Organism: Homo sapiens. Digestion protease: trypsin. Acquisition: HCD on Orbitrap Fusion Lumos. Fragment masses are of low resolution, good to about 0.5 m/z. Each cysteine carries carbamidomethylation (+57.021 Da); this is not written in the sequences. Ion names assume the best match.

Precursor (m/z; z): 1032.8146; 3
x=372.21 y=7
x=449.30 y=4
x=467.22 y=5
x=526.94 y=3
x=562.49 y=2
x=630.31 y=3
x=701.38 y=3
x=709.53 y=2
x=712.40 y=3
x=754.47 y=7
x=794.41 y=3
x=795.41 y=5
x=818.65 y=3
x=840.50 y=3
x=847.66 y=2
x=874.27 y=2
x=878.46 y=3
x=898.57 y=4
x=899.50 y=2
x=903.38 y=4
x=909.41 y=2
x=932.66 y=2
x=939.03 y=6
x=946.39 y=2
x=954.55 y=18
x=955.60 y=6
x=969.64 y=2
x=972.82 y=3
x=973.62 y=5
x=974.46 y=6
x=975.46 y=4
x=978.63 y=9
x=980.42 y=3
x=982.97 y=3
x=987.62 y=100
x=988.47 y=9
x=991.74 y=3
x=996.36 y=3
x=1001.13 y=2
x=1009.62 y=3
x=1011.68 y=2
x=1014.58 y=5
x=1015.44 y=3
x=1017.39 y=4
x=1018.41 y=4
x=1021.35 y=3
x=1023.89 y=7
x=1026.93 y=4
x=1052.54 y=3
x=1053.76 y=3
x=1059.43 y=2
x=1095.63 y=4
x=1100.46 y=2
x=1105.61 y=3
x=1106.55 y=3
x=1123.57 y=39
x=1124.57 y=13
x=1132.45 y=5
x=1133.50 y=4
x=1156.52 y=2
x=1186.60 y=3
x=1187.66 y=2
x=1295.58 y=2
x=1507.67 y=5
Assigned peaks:
mz,ion
630.31,y4
701.38,y5
903.38,y6
974.46,y7
1132.45,y9
1295.58,y10
1507.67,y12
939.03,y16²⁺
987.62,y17²⁺
898.57,b10
1052.54,b12
1123.57,b13
795.41,b18²⁺
982.97,b21²⁺
1105.61,b13-H2O
1095.63,a13
978.63,y17-H2O²⁺ or b11-NH3
899.50,b10 M+1
975.46,y7 M+1
1124.57,b13 M+1
1133.50,y9 M+1
Peptide call: KQAQVATGGGPGAPPGSQPDYSAAW[Oxidation]AEYYR
Posterior probability: 40%
Lower-ranked matches: other (prob. 60%)
Neutral mass: 3095.422 Da